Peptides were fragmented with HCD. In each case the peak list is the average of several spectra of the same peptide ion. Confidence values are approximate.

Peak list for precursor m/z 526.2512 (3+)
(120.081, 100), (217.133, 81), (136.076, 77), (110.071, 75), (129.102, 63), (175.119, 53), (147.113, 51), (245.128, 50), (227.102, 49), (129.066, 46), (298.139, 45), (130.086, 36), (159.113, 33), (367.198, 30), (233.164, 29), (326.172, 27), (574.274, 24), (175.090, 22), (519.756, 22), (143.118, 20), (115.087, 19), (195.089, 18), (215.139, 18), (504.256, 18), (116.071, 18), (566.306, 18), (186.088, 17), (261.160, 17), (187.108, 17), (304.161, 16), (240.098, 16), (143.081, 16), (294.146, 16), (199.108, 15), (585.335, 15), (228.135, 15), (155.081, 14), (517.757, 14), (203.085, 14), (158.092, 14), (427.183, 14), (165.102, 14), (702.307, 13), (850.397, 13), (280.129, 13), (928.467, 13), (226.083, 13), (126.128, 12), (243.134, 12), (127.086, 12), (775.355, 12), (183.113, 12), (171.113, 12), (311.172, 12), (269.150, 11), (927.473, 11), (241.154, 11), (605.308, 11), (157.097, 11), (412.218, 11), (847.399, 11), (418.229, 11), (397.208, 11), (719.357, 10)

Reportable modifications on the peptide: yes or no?
No modifications to list.

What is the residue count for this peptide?
Residues: 13.

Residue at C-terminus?
K, lysine.

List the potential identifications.
PFLEQDNQTHGYK
Confidence in the match: 99%
Other contenders: -

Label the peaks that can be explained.
imm H = 110.071; imm F = 120.081; y1-H2O = 129.102; y1-NH3 = 130.086; imm Y = 136.076; y1 = 147.113; a2 = 217.133; b2 = 245.128; y5-H2O²⁺ = 294.146; y3 = 367.198; y4 = 504.256; y5 = 605.308; y7 = 847.399